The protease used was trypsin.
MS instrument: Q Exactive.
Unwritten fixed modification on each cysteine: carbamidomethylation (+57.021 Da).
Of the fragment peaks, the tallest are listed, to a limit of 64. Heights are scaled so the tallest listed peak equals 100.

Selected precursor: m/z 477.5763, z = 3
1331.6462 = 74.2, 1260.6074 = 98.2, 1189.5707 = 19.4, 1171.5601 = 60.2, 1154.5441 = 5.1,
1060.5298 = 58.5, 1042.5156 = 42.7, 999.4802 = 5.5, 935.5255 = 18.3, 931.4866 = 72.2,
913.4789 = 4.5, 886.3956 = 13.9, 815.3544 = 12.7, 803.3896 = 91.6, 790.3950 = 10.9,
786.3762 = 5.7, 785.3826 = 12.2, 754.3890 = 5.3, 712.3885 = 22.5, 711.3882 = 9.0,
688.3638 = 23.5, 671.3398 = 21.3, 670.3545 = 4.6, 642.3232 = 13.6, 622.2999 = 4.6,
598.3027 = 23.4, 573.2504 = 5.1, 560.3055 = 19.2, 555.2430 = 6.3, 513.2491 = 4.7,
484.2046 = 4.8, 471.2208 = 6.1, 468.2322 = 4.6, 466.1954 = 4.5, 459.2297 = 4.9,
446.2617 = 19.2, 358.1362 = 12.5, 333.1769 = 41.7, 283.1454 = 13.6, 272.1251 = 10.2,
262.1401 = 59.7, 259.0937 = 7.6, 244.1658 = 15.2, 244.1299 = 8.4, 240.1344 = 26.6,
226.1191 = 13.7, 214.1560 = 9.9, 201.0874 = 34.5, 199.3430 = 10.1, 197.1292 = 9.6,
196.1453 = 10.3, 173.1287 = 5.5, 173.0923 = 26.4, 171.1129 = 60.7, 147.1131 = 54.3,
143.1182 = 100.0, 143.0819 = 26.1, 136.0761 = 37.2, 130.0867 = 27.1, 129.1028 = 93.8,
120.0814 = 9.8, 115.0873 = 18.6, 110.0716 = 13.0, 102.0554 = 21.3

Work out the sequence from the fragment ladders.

The 3+ precursor at m/z 477.5763 corresponds to a neutral mass of 1429.707 Da.

y series read C-terminus first; origin at water plus a proton (19.018):
y1 147.1131: +128.0953 = K
y2 262.1401: +115.0270 = D
y3 333.1769: +71.0368 = A
y4 446.2617: +113.0848 = L/I
y5 560.3055: +114.0438 = N
y6 688.3638: +128.0583 = Q
y7 803.3896: +115.0258 = D
y8 931.4866: +128.0970 = K
y9 1060.5298: +129.0432 = E
y10 1189.5707: +129.0409 = E
y11 1260.6074: +71.0367 = A
y12 1331.6462: +71.0388 = A
Mass difference, last y ion to MH+: 99.07 = V

Assigned peptide VAAEEKDQNLADK, theoretical mass 1429.705 Da. The steps do not tell L from I, so the letters chosen there are not shown by the ladders.

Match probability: 0.99
Fragment ions: immonium E (102.0554), internal AA-CO (115.0873), y1-H2O+ (129.1028), y1-NH3+ (130.0867), internal AA (143.0819), a2+ (143.1182), y1+ (147.1131), b2+ (171.1129), internal AE-CO (173.0923), internal AE (201.0874), a3+ (214.1560), y2-H2O+ (244.1299), internal EE (259.0937), y2+ (262.1401), internal AAE (272.1251), y3+ (333.1769), internal DQN (358.1362), y4+ (446.2617), internal DQNL (471.2208), y5+ (560.3055), y11-NH3++ (622.2999), y6-H2O+ (670.3545), y6-NH3+ (671.3398), y6+ (688.3638), y7-H2O+ (785.3826), y7+ (803.3896), y8-H2O+ (913.4789), y8+ (931.4866), y9-H2O+ (1042.5156), y9+ (1060.5298), y10-H2O+ (1171.5601), y10+ (1189.5707), y11+ (1260.6074), y12+ (1331.6462)